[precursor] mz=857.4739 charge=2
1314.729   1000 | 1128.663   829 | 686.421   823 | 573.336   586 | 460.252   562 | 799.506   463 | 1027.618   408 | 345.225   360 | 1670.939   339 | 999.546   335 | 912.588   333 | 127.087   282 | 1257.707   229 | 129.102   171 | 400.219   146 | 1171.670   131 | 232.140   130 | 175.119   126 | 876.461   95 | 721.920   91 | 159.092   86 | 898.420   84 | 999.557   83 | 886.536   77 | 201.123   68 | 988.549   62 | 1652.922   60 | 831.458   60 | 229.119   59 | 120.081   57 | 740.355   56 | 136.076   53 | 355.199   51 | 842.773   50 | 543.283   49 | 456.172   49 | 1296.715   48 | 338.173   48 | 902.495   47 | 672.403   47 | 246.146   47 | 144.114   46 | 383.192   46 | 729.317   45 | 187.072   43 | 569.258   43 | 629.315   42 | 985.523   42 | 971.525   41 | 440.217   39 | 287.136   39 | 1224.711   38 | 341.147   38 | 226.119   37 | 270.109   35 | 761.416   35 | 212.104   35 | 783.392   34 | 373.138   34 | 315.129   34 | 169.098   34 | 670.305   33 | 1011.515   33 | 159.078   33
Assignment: LDK(+43.01)GETDLILIDLGR
Estimated probability: 90%
Also possible: -
Mods: carbamylation on K3
Formula: C74H128N20O26
Error: +1.4 ppm
Matched intensity: 69%
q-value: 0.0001
Protein: Phosphoribosylformylglycinamidine synthase (purL, Q9HXN2)
Protein positions: 819-833
Species: Pseudomonas aeruginosa
Matched peaks: int(GE-CO) 159.08; y1 175.12; int(GE) 187.07; a2 201.12; b2 229.12; y2 232.14; int(DK(+43.01)) 287.14; y3 345.23; b3-NH3 383.19; b3 400.22; b4-NH3 440.22; y4 460.25; b5-NH3 569.26; y5 573.34; b6-NH3 670.31; y6 686.42; b14-H2O++ 761.42; y7 799.51; b8-NH3 898.42; y8 912.59; y9 1027.62; y10 1128.66; y11 1257.71; y12-H2O 1296.72; y12 1314.73

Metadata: Sample source (organism): Pseudomonas aeruginosa BWHPSA046. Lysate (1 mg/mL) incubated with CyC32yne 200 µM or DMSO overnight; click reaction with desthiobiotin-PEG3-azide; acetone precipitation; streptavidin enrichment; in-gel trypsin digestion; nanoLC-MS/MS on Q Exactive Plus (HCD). Proteolysis: trypsin. Instrument used: Q Exactive Plus. Fragments with a clear isotope pattern were recalculated as singly charged ions.